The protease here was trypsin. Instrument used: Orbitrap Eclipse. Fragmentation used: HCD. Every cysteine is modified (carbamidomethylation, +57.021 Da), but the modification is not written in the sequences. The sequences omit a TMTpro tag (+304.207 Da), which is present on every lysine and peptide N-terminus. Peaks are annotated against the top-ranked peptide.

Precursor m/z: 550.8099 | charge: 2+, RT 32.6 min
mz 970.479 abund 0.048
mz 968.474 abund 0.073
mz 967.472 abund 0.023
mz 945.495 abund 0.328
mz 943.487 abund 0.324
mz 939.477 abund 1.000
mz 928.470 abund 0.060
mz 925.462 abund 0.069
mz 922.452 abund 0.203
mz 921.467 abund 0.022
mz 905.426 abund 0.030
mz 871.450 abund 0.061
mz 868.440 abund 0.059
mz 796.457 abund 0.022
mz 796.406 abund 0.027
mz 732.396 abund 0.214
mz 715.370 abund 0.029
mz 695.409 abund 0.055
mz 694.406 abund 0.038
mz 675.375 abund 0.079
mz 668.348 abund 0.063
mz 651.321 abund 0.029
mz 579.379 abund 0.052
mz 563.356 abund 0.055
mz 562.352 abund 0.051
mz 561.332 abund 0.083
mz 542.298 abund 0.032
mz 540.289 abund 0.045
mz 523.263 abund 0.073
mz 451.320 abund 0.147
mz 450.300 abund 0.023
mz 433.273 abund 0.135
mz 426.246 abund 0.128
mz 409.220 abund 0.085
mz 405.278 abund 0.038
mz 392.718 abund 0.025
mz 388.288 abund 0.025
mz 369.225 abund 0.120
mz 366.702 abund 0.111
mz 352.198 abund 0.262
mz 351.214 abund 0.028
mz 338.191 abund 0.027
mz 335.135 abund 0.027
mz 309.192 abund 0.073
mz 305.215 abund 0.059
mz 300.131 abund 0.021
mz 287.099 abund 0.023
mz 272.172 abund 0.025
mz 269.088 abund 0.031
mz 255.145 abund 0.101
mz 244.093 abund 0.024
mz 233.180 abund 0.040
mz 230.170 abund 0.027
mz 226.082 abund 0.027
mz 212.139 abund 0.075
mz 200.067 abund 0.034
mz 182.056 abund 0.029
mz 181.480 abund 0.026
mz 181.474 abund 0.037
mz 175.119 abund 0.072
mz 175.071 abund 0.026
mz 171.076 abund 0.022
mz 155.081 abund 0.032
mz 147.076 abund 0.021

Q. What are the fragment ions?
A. 175.119 is y1+, 255.145 is y2-NH3+, 272.172 is y2+, 300.131 is internal-QNG, 305.215 is tag ion, 351.214 is y3-H2O+, 352.198 is y3-NH3+, 369.225 is y3+, 405.278 is a1+, 409.220 is y4-NH3+, 426.246 is y4+, 433.273 is b1+, 523.263 is y5-NH3+, 540.289 is y5+, 542.298 is prec-NH3++, 561.332 is b2+, 651.321 is y6-NH3+, 668.348 is y6+, 675.375 is b3+, 715.370 is b4-NH3+, 732.396 is b4+

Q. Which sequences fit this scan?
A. QQNGPPR
Match probability: 99%

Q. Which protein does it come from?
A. PDZ and LIM domain protein 5 (PDLIM5, Q96HC4, Homo sapiens), residues 234 to 240; number of other genes with the same peptide: 1.

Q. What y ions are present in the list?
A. y1, y2, y3, y4, y5 and y6.

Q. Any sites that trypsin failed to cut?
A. No, none.

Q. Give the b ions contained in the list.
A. b1, b2, b3 and b4.